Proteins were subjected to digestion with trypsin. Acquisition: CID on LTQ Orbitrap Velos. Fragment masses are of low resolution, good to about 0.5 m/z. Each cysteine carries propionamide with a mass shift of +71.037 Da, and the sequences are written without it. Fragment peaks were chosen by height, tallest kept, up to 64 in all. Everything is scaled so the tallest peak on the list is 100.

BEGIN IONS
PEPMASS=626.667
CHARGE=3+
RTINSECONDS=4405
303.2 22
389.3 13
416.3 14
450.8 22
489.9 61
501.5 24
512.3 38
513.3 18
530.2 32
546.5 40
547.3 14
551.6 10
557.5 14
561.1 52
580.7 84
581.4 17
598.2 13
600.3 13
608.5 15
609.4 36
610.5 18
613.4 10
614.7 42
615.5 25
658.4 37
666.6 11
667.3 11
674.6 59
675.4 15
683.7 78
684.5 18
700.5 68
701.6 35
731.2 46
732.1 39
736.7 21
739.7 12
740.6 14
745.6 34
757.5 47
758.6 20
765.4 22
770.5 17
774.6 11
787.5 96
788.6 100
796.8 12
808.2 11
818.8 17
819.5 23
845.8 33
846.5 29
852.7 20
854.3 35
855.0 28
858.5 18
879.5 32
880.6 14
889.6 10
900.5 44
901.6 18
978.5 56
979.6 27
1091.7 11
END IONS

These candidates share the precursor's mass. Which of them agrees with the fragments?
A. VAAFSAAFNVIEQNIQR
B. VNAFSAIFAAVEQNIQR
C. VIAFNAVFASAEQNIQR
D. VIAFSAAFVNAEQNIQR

Answer A: VAAFSAAFNVIEQNIQR.

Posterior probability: 99%
Matched peaks: b15++ 788.6; y6+ 787.5; b10++ 489.9; b10+ 978.5; y7+ 900.5; b11++ 546.5; y4-H2O+ 512.3; y5+ 658.4; y15++ 854.3; y13++ 745.6; b9+ 879.5; y4+ 530.2; b10+ M+1 979.6; b8+ 765.4; y2+ 303.2; y7++ 450.8; b16++ 852.7; y7+ M+1 901.6; y14++ 818.8; y6-NH3+ 770.5; y3+ 416.3; y9++ 557.5; b9+ M+1 880.6; b4+ 389.3; b11+ 1091.7; y11++ 666.6